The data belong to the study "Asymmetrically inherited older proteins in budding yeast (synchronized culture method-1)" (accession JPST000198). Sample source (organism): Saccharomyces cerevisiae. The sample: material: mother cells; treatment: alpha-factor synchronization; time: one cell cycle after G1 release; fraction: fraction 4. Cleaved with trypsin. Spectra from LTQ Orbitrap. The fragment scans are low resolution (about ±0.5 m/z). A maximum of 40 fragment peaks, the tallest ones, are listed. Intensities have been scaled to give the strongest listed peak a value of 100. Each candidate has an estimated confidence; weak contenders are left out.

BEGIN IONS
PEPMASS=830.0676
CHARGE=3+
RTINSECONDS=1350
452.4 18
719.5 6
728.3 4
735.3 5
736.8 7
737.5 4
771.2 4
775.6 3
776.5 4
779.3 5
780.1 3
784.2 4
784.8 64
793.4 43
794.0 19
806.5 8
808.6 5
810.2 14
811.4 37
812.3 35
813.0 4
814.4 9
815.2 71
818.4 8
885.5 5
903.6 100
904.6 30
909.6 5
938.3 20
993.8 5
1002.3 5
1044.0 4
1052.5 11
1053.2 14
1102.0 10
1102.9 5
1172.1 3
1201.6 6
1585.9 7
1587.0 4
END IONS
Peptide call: EGVVTQGSDNNKENIPSSTQQQK
Confidence: 0.99
Precursor mass error: -1.1 ppm; Share of listed intensity explained: 55%; Cleavages seen: 9 of 22; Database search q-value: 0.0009; Protein match: Topoisomerase 1-associated factor 2 (TOF2, Q02208); Protein positions: 271-293; Species: Saccharomyces cerevisiae; Order taken from the database: E1-V3, S8-D9, N10-I15, S18-K23
Matched peaks: 452.4 (y8^2), 719.5 (y6), 735.3 (y20^3), 784.8 (b15-18^2), 793.4 (b15^2), 806.5 (y7), 808.6 (y14^2), 903.6 (y8), 904.6 (y8 M+1), 909.6 (y16^2), 938.3 (y17^2), 1002.3 (y18^2), 1052.5 (y19^2), 1102.0 (y20^2), 1585.9 (b15), 1587.0 (b15 M+1)